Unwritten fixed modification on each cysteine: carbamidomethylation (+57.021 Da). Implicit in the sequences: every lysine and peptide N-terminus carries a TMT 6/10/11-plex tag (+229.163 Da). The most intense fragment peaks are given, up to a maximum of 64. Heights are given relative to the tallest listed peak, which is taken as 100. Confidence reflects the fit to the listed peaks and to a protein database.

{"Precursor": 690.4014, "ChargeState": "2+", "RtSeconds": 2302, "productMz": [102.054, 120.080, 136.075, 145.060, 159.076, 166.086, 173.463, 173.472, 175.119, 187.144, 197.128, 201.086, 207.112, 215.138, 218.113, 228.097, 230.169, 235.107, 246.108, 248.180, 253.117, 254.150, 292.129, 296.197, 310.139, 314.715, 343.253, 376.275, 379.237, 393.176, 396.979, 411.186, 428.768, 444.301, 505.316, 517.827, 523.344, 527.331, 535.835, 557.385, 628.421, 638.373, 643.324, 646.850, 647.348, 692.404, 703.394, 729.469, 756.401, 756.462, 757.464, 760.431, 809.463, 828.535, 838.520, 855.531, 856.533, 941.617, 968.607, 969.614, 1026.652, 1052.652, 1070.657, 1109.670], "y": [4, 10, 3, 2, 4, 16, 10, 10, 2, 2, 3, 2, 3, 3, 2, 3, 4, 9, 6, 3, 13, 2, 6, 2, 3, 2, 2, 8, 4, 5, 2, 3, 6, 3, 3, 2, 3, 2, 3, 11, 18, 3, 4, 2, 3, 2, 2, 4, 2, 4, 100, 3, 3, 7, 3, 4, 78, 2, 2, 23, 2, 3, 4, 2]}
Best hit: LTLAEVLTGSF
Certainty: 99%
Modified residues: only the fixed ones; Chemical formula: C61[13C]4H107N12[15N]O19; Cleavages seen: 10 of 10; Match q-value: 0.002; Protein: Glutathione S-transferase-like protein (CTHT_0011210, G0S0T9); Location: 160-170; Taxon: Chaetomium thermophilum; Measured neutral mass: 1378.788 Da; Termini: one end was not made by the enzyme; Order not fixed by the main ion series: none
Labelled peaks:
mz,ion
102.054,imm E
120.080,imm F
145.060,int. GS
159.076,int. TG
166.086,y1
187.144,int. TL-28
197.128,int. TL-18
201.086,int. AE
215.138,int. TL
228.097,int. TGS-18
230.169,cleaved tag
235.107,y2-18
246.108,int. TGS
253.117,y2
292.129,y3-18
310.139,y3
343.253,b1
393.176,y4-18
411.186,y4
444.301,b2
557.385,b3
628.421,b4
729.469,a5
757.464,b5
828.535,a6
838.520,b6-18
856.533,b6
941.617,a7
969.614,b7
1052.652,b8-18
1070.657,b8
1109.670,b9-18

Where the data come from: Organism: Thermochaetoides thermophila. Recorded for this sample: strain: CGMCC 3.17990; material: mycelium; medium: CCM medium; time: 3 days growth; temperature: 30, 50 and 55 °C mixed in one TMT set; fraction: 16. Proteins were digested with trypsin. Fragmentation by HCD; spectra measured on Q Exactive Plus.